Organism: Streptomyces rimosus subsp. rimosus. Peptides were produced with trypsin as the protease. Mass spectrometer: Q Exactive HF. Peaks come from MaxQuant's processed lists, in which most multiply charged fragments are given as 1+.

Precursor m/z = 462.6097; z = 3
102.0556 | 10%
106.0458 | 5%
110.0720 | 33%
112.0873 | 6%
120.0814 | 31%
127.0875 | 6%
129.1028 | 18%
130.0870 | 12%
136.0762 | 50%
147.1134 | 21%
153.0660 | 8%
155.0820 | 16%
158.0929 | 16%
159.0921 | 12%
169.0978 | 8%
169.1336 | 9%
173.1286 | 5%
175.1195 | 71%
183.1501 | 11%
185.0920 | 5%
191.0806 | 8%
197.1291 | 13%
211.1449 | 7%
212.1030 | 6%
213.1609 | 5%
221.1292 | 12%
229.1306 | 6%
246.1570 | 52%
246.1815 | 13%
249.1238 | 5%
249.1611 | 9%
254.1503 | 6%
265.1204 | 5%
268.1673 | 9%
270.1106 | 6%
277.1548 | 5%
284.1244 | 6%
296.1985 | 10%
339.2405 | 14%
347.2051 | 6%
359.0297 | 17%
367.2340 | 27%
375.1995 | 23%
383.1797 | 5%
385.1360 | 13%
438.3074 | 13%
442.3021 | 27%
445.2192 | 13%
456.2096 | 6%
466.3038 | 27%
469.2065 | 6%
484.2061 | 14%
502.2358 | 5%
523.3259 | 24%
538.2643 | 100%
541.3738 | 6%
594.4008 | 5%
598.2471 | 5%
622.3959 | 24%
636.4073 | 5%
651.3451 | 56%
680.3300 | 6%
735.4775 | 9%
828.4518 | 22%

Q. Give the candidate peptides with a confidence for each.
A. VPLGVVGIIYEAR [99%]

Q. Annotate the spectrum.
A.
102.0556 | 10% [imm. E]
106.0458 | 5% [?]
110.0720 | 33% [?]
112.0873 | 6% [imm. R-NH3]
120.0814 | 31% [?]
127.0875 | 6% [?]
129.1028 | 18% [?]
130.0870 | 12% [?]
136.0762 | 50% [imm. Y]
147.1134 | 21% [?]
153.0660 | 8% [?]
155.0820 | 16% [?]
158.0929 | 16% [y1-NH3+]
159.0921 | 12% [?]
169.0978 | 8% [?]
169.1336 | 9% [a2+]
173.1286 | 5% [?]
175.1195 | 71% [y1+]
183.1501 | 11% [int. PL-CO]
185.0920 | 5% [?]
191.0806 | 8% [?]
197.1291 | 13% [b2+]
211.1449 | 7% [int. PL]
212.1030 | 6% [?]
213.1609 | 5% [?]
221.1292 | 12% [?]
229.1306 | 6% [y2-NH3+]
246.1570 | 52% [y2+]
246.1815 | 13% [?]
249.1238 | 5% [?]
249.1611 | 9% [int. IY-CO]
254.1503 | 6% [?]
265.1204 | 5% [?]
268.1673 | 9% [int. PLG]
270.1106 | 6% [?]
277.1548 | 5% [int. IY]
284.1244 | 6% [?]
296.1985 | 10% [?]
339.2405 | 14% [a4+]
347.2051 | 6% [?]
359.0297 | 17% [?]
367.2340 | 27% [b4+]
375.1995 | 23% [y3+]
383.1797 | 5% [?]
385.1360 | 13% [?]
438.3074 | 13% [a5+]
442.3021 | 27% [?]
445.2192 | 13% [?]
456.2096 | 6% [?]
466.3038 | 27% [b5+]
469.2065 | 6% [?]
484.2061 | 14% [?]
502.2358 | 5% [?]
523.3259 | 24% [int. PLGVVG]
538.2643 | 100% [y4+]
541.3738 | 6% [?]
594.4008 | 5% [a7+]
598.2471 | 5% [?]
622.3959 | 24% [b7+]
636.4073 | 5% [?]
651.3451 | 56% [y5+]
680.3300 | 6% [?]
735.4775 | 9% [b8+]
828.4518 | 22% [?]

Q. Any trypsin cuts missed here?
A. Missed sites: 0.

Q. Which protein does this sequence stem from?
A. Gamma-glutamyl phosphate reductase (proA3, A0ABY3ZBM5), residues 119 to 131.

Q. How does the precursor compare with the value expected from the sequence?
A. Since the calculated m/z is 462.6099, the error works out to -0.4 ppm.